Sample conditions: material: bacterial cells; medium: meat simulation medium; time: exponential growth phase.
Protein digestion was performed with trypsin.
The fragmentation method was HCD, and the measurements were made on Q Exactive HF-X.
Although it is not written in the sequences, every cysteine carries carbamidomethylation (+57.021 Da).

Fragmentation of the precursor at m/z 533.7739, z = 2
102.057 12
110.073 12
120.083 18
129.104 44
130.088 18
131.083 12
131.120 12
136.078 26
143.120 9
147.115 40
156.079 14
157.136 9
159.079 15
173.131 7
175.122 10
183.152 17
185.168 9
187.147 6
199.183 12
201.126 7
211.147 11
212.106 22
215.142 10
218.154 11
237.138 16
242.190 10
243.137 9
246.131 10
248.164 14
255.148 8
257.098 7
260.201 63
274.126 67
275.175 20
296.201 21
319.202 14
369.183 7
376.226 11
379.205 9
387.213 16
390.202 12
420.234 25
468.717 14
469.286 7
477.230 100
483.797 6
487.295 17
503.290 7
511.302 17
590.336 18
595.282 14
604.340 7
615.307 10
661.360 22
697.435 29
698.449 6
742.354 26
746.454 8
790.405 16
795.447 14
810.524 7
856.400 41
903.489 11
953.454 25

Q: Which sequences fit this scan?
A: LPNFSEMTK
Confidence: 0.99

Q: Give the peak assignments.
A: 102.057 is E immonium; 120.083 is F immonium; 129.104 is y1-H2O; 130.088 is y1-NH3; 147.115 is y1; 183.152 is a2; 211.147 is b2; 248.164 is y2; 379.205 is y3; 468.717 is y8-NH3(2+); 477.230 is y8(2+); 595.282 is y5; 742.354 is y6; 856.400 is y7; 953.454 is y8

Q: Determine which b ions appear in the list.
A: b2.

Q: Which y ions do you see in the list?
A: y1, y2, y3, y5, y6, y7 and y8.

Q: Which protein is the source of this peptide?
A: PASTA domain-containing protein (CNY62_05020, A0A291BXH5, Brochothrix thermosphacta), residues 199 to 207; it is shared, with other genes numbering 1.

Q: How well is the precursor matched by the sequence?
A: Calculation gives m/z 533.7655, hence an error of +15.7 ppm.